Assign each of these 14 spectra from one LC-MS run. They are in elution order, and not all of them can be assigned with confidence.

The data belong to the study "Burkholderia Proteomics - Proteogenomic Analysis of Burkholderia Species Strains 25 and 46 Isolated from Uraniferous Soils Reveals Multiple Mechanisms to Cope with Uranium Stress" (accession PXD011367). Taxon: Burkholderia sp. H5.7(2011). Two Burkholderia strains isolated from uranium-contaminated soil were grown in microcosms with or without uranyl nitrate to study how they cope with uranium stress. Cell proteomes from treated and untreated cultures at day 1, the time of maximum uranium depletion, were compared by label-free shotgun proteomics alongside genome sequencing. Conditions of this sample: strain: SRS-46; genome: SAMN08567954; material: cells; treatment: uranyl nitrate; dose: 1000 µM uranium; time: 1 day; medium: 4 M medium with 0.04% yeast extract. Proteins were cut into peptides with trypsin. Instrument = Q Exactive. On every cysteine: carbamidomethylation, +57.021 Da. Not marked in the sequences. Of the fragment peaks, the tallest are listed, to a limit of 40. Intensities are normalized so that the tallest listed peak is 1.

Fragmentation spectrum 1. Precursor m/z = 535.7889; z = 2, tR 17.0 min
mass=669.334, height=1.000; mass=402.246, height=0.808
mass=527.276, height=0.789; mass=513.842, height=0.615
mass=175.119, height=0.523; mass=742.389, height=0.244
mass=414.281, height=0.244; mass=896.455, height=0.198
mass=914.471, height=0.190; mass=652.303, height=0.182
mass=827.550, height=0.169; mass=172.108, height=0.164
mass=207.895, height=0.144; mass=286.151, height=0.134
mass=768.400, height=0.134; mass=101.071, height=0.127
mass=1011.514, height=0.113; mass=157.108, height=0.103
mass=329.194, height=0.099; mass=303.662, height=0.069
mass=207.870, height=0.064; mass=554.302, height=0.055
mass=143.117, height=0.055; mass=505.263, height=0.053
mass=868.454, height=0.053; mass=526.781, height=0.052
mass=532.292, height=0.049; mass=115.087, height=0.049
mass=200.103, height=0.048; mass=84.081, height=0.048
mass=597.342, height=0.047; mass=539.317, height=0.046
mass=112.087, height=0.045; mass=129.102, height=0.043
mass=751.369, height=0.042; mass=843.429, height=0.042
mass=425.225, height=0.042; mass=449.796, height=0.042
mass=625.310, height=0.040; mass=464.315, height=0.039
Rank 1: RATPQDVQR
Conf.: 99%
Could also be: none
Backbone bonds with an ion: 7 of 8
Assigned peaks: 175.119: y1 | 402.246: y3 | 742.389: y6 | 843.429: y7 | 914.471: y8 | 329.194: b3 | 554.302: b5 | 669.334: b6 | 768.400: b7 | 896.455: b8 | 157.108: y1-H2O | 286.151: y2-NH3 | 652.303: b6-NH3 | 751.369: b7-NH3 | 526.781: p-H2O++ | 527.276: p-NH3++ | 101.071: imm(Q) | 112.087: imm(R-NH3)

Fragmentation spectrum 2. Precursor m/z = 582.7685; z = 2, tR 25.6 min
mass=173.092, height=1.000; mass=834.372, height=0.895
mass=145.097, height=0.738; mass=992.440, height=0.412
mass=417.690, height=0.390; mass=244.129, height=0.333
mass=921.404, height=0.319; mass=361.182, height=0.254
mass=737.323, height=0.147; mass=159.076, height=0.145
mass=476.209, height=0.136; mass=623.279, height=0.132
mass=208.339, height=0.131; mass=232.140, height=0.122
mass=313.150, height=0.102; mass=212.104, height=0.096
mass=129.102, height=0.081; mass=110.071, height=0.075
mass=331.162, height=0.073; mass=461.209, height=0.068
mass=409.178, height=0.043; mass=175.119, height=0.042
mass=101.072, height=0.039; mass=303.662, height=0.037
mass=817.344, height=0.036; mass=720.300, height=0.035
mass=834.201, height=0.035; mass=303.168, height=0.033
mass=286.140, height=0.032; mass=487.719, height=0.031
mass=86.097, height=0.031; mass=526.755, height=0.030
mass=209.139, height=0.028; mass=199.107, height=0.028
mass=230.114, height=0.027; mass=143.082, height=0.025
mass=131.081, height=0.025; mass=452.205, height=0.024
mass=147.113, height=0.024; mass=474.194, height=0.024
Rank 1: TAASPNFDEGR
Conf.: 99%
Could also be: none
Backbone bonds with an ion: 9 of 10; Protein: N-acetylmuramoyl-L-alanine amidase (C5615_17910, A0A2S8IQL9); Position in protein: 199-209
Assigned peaks: 175.119: y1 | 232.140: y2 | 361.182: y3 | 476.209: y4 | 623.279: y5 | 737.323: y6 | 834.372: y7 | 417.690: y7++ | 921.404: y8 | 461.209: y8++ | 992.440: y9 | 173.092: b2 | 244.129: b3 | 331.162: b4 | 720.300: y6-NH3 | 817.344: y7-NH3 | 409.178: y7-NH3++ | 452.205: y8-H2O++ | 487.719: y9-H2O++ | 313.150: b4-H2O | 145.097: a2 | 303.168: a4 | 131.081: internal AS-CO | 143.082: internal AA | 159.076: internal AS | 212.104: internal PN | 230.114: internal AAS

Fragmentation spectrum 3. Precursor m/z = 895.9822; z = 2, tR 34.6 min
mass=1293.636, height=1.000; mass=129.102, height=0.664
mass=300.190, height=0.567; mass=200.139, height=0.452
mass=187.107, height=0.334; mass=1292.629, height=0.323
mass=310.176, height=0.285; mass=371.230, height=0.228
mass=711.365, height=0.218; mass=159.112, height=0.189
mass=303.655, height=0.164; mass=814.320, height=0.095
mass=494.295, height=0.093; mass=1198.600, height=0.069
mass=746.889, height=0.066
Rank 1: SVIAKPTNEEEVALYK
Conf.: 90%
Could also be: none
Backbone bonds with an ion: 7 of 15
Assigned peaks: 310.176: y2 | 494.295: y4 | 1292.629: y11 | 187.107: b2 | 300.190: b3 | 371.230: b4 | 1198.600: b11 | 129.102: y1-H2O | 159.112: a2 | 200.139: internal AK

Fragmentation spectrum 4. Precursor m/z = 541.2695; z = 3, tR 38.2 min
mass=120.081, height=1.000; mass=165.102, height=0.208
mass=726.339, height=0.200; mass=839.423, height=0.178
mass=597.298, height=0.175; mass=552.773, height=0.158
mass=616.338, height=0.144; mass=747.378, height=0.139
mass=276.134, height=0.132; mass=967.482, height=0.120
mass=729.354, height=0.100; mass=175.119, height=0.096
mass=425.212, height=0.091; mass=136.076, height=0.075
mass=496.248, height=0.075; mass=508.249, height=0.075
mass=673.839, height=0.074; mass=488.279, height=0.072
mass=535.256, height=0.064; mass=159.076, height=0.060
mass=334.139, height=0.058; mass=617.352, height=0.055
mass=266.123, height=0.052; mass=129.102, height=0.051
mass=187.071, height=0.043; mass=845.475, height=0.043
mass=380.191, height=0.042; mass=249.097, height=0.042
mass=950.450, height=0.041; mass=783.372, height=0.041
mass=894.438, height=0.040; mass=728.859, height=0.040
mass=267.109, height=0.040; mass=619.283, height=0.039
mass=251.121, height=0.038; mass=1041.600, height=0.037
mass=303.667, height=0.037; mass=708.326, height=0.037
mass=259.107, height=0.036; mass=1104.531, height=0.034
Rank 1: FQIEHQIETAYSR
Conf.: 99%
Could also be: none
Backbone bonds with an ion: 9 of 12
Assigned peaks: 175.119: y1 | 425.212: y3 | 496.248: y4 | 597.298: y5 | 726.339: y6 | 839.423: y7 | 967.482: y8 | 1104.531: y9 | 552.773: y9++ | 673.839: y11++ | 276.134: b2 | 783.372: b6 | 708.326: y6-H2O | 950.450: y8-NH3 | 728.859: y12-H2O++ | 729.354: y12-NH3++ | 259.107: b2-NH3 | 249.097: internal EH-H2O | 266.123: internal HQ | 267.109: internal EH | 380.191: internal IEH | 508.249: internal QIEH | 120.081: imm(F) | 136.076: imm(Y)
Looks chimeric with: DAFMQEIAR/2 at m/z 540.76, with 187.071: b2 | 334.139: b3 | 488.279: y4 | 616.338: y5 | 747.378: y6

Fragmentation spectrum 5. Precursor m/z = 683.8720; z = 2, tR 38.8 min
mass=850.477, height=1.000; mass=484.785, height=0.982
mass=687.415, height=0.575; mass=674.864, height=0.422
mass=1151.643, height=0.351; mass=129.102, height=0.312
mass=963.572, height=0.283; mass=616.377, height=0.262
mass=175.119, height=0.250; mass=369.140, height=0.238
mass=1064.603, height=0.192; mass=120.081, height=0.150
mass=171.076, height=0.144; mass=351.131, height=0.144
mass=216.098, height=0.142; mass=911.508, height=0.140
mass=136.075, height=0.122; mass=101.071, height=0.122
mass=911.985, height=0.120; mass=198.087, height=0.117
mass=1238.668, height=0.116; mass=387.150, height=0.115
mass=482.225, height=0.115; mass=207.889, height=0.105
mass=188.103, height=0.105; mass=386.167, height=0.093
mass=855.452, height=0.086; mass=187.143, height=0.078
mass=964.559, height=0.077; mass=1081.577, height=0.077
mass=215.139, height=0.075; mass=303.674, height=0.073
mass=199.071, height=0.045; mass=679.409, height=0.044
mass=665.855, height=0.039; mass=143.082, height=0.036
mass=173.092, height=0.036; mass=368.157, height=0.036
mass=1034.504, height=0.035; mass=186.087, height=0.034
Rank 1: QSSTLYATNLLR
Conf.: 99%
Could also be: none
Backbone bonds with an ion: 7 of 11
Assigned peaks: 175.119: y1 | 616.377: y5 | 687.415: y6 | 850.477: y7 | 1064.603: y9 | 1151.643: y10 | 1238.668: y11 | 216.098: b2 | 198.087: b2-H2O | 199.071: b2-NH3 | 386.167: b4-H2O | 387.150: b4-NH3 | 101.071: a1 | 188.103: a2 | 674.864: p-H2O++ | 173.092: internal AT | 187.143: internal TL-CO | 215.139: internal TL | 136.075: imm(Y)

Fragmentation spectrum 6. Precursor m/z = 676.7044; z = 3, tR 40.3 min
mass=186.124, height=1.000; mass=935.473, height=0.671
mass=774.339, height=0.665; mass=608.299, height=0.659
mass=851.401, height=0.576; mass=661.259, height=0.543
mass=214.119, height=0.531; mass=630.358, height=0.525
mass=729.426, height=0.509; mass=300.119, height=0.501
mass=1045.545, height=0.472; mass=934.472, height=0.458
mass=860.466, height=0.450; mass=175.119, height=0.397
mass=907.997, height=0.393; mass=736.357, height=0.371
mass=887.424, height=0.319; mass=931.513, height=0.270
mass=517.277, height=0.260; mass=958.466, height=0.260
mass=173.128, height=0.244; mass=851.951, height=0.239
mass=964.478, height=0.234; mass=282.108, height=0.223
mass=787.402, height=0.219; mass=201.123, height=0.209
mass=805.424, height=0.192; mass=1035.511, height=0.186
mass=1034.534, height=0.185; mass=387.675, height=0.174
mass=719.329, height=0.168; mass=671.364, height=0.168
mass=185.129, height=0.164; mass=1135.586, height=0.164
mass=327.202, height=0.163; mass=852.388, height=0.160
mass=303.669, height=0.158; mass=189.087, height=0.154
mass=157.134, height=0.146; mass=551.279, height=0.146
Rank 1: NVLKEGDKVNAMVINIDR
Conf.: 99%
Could also be: none
Backbone bonds with an ion: 9 of 17
Assigned peaks: 175.119: y1 | 517.277: y4 | 630.358: y5 | 729.426: y6 | 860.466: y7 | 1045.545: y9 | 787.402: y14++ | 907.997: y16++ | 214.119: b2 | 327.202: b3 | 186.124: a2

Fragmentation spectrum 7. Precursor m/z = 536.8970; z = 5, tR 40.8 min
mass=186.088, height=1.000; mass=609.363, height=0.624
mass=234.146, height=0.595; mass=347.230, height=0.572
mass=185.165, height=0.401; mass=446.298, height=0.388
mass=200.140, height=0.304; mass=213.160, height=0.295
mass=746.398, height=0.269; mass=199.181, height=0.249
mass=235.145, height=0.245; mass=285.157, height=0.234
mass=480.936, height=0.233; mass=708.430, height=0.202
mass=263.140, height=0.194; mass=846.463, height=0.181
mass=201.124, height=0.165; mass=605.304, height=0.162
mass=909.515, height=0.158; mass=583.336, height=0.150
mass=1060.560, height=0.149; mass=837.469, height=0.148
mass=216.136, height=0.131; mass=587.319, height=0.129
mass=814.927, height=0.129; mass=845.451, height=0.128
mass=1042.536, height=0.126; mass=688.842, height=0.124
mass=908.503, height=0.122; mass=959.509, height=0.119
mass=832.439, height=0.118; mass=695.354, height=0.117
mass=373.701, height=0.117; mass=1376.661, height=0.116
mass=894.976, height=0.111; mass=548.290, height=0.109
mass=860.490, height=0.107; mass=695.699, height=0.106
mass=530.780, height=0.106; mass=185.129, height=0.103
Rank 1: GQVLAKPGSITPHTHFTAEVYVLSK
Conf.: 99%
Could also be: none
Backbone bonds with an ion: 12 of 24
Assigned peaks: 234.146: y2 | 347.230: y3 | 446.298: y4 | 609.363: y5 | 708.430: y6 | 837.469: y7 | 908.503: y8 | 814.927: y14++ | 1042.536: y19++ | 186.088: b2 | 285.157: b3 | 845.451: b24+++ | 216.136: y2-H2O | 185.129: internal LA | 185.165: internal VL-CO | 200.140: internal AK | 201.124: internal SI | 213.160: internal VL | 235.145: internal VY-CO | 263.140: internal VY

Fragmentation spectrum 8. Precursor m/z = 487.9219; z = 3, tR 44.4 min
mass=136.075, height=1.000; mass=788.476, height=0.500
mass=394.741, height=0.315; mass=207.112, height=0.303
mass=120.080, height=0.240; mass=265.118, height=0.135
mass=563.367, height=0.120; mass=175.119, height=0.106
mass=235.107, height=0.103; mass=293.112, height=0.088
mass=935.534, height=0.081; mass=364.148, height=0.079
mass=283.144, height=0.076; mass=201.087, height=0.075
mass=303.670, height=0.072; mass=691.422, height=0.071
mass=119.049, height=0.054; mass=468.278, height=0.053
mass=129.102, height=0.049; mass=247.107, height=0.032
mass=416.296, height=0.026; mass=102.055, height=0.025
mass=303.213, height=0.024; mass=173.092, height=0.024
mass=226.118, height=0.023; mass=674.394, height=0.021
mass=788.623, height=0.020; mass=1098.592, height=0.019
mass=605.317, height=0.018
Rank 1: YAEYFPQFLKR
Conf.: 99%
Could also be: none
Backbone bonds with an ion: 9 of 10
Assigned peaks: 175.119: y1 | 303.213: y2 | 416.296: y3 | 563.367: y4 | 691.422: y5 | 788.476: y6 | 394.741: y6++ | 935.534: y7 | 468.278: y7++ | 1098.592: y8 | 235.107: b2 | 364.148: b3 | 674.394: y5-NH3 | 605.317: y9-H2O++ | 207.112: a2 | 173.092: internal AE-CO | 201.087: internal AE | 226.118: internal PQ | 265.118: internal EY-CO | 293.112: internal EY | 102.055: imm(E) | 120.080: imm(F) | 136.075: imm(Y)

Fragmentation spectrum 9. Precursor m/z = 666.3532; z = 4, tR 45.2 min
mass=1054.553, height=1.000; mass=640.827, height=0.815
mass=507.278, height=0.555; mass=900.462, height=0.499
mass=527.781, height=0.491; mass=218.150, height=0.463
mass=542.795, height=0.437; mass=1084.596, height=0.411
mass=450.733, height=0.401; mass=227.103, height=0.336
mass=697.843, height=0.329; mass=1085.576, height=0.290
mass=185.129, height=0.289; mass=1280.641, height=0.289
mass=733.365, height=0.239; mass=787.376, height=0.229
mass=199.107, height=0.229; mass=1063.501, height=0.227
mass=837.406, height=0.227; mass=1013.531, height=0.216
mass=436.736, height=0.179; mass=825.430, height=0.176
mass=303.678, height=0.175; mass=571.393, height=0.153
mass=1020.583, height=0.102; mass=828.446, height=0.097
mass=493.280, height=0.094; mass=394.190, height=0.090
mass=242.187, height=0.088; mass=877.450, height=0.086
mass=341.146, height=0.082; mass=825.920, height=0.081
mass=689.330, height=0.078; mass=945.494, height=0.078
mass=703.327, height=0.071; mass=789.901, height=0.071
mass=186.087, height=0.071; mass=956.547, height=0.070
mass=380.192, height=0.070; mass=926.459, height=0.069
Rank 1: TM[Oxidation]GDRPLILALANPEPEIRPEDAK
Conf.: 90%
Could also be: none
Backbone bonds with an ion: 10 of 23
Assigned peaks: 218.150: y2 | 828.446: y7 | 1054.553: y9 | 527.781: y9++ | 1280.641: y11 | 640.827: y11++ | 697.843: y12++ | 733.365: y13++ | 789.901: y14++ | 825.430: y15++ | 787.376: b7 | 394.190: b7++ | 900.462: b8 | 450.733: b8++ | 1013.531: b9 | 507.278: b9++ | 1084.596: b10 | 542.795: b10++ | 689.330: y12-NH3++ | 1020.583: b10-CH4SO | 185.129: internal LA | 186.087: internal AN | 199.107: internal PE-CO | 227.103: internal PE | 341.146: internal NPE

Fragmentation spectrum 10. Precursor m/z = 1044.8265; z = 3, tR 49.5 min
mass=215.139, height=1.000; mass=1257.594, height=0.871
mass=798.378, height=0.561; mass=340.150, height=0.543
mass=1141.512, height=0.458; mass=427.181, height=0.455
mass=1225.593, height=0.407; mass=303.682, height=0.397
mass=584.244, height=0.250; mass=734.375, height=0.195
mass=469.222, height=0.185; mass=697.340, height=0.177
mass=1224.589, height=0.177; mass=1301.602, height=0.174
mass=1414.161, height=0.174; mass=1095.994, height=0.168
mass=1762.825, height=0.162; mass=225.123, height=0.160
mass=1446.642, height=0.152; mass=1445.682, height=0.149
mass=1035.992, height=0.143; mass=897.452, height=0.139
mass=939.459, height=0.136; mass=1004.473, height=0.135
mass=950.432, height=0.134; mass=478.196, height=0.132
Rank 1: EIDSSSPLLYQHASGGTTFDEVTIDFM[Oxidation]R
Conf.: 90%
Could also be: none
Backbone bonds with an ion: 11 of 27; Protein: Type VI secretion system tube protein Hcp (hcp, A0A106IEA9); Position in protein: 64-91
Assigned peaks: 469.222: y3 | 584.244: y4 | 697.340: y5 | 798.378: y6 | 897.452: y7 | 1141.512: y9 | 1762.825: y16 | 950.432: y17++ | 1095.994: y19++ | 1257.594: y22++ | 1445.682: y26++ | 1224.589: y10-CH4SO | 225.123: b2-H2O | 340.150: b3-H2O | 427.181: b4-H2O | 215.139: a2

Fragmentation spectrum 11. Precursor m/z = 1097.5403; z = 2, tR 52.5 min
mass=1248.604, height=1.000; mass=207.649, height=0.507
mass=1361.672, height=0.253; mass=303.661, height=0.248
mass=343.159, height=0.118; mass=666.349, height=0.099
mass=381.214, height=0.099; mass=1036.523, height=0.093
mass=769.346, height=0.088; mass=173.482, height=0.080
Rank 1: GADVVM[Oxidation]MLLPDEQIADVYAK
Conf.: 45%
Could also be: GADVVMM[Oxidation]LLPDEQIADVYAK [45%]
Assigned peaks under the best match: 381.214: y3 | 666.349: y6 | 1036.523: y9 | 1248.604: y11 | 1361.672: y12 | 343.159: b4

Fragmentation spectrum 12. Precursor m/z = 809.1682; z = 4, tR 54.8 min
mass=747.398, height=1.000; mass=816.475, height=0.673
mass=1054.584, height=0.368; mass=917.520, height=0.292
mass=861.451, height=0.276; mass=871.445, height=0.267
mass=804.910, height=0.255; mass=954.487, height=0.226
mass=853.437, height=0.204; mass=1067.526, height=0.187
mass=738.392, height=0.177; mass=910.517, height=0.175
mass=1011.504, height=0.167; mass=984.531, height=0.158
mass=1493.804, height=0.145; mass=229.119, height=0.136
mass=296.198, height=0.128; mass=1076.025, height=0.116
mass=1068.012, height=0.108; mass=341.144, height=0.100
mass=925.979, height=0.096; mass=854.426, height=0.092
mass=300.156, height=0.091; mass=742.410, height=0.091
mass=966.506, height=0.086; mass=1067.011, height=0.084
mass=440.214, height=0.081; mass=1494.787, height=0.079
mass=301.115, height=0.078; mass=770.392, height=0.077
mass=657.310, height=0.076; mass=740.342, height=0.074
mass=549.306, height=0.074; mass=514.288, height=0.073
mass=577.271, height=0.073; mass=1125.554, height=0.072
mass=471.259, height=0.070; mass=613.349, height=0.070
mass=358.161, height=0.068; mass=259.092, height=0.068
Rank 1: ITVVEVEEIVENGTLDPDQVHTPGIFVQR
Conf.: 90%
Could also be: none
Backbone bonds with an ion: 6 of 28
Assigned peaks: 816.475: y7 | 917.520: y8 | 1054.584: y9 | 1493.804: y13 | 747.398: y13++ | 804.910: y14++ | 861.451: y15++ | 738.392: y13-H2O++ | 296.198: b3-H2O | 1494.787: b14-H2O | 229.119: internal VE | 259.092: internal EE | 301.115: internal ENG | 341.144: internal PDQ | 358.161: internal EVE | 440.214: internal PDQV | 577.271: internal PDQVH

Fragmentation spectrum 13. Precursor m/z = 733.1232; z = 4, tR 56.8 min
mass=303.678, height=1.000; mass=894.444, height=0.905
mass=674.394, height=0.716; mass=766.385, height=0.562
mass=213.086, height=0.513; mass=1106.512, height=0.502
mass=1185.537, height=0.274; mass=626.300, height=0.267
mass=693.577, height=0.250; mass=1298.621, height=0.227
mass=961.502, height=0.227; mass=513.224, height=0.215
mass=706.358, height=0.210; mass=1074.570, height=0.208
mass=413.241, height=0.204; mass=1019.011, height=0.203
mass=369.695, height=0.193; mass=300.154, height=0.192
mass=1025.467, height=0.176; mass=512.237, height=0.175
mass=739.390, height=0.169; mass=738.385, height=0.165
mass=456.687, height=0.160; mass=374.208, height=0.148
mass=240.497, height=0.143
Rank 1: AIRDYFQPDIGEILIDTTEIHDQAR
Conf.: 90%
Could also be: none
Backbone bonds with an ion: 9 of 24
Assigned peaks: 374.208: y3 | 626.300: y5 | 739.390: y6 | 1185.537: y10 | 1298.621: y11 | 706.358: y12++ | 766.385: b6 | 894.444: b7 | 1106.512: b9 | 738.385: a6 | 213.086: internal PD | 300.154: internal IGE

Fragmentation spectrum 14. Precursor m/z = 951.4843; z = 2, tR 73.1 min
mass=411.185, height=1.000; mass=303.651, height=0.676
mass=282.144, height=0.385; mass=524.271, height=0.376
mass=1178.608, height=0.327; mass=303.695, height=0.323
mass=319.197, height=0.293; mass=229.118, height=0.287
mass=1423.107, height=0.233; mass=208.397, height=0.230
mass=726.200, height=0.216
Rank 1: [Gln->pyro-Glu]-QAVEIAETNFNAAAAVATK
Conf.: 90%
Could also be: none
Backbone bonds with an ion: 5 of 18
Assigned peaks: 319.197: y3 | 1178.608: y12 | 282.144: b3 | 411.185: b4 | 524.271: b5 | 229.118: internal VE